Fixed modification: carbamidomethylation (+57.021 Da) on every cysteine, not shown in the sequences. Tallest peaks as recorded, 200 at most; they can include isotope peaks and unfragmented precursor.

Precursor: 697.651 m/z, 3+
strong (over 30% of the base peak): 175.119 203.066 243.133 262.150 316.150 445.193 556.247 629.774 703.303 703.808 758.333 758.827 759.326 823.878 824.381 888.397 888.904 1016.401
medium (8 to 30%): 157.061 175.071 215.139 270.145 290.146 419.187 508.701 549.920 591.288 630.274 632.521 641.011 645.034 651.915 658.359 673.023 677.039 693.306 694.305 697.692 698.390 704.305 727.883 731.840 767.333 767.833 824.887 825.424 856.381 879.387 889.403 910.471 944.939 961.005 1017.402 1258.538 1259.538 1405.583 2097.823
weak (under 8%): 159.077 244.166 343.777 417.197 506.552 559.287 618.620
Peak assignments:
- a2, 175.071
- y1, 175.119
- b2, 203.066
- internal-LE-CO, 215.139
- internal-LE, 243.133
- y2, 290.146
- b3, 316.150
- a4, 417.197
- y3, 419.187
- b4, 445.193
- y7 2+, 508.701
- y4, 556.247
- y8 2+, 629.774
- y8 2+ iso1, 630.274
- y5, 693.306
- y5 iso1, 694.305
- y9 2+, 703.303
- y9 2+ iso1, 703.808
- y9 2+ iso2, 704.305
- y10-H2O 2+, 758.333
- y10-NH3 2+, 758.827
- y10-NH3 2+ iso1, 759.326
- y10 2+, 767.333
- y10 2+ iso1, 767.833
- y11 2+, 823.878
- y11 2+ iso1, 824.381
- y11 2+ iso2, 824.887
- y6, 856.381
- y12-H2O 2+, 879.387
- y12 2+, 888.397
- y12 2+ iso1, 888.904
- y12 2+ iso2, 889.403
- y13 2+, 944.939
- y7, 1016.401
- y7 iso1, 1017.402
- y8, 1258.538
- y8 iso1, 1259.538
Matches:
* SDLELQFK(gg)CYHHEDR (confidence 0.99)
PTMs: a diglycine remnant of ubiquitin on K8
Matched intensity: 80%
Bonds covered: 13 of 14
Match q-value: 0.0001
Species: Mus musculus
Measured neutral mass: 2089.931 Da

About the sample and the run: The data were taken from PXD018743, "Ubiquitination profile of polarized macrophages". Species of origin: Mus musculus. Sample details: material: macrophages; treatment: lipopolysaccharide; extract: K-ε-GG ubiquitin remnant peptide enrichment. The proteins were cleaved with trypsin. MS2 spectra: HCD, acquired on Q Exactive.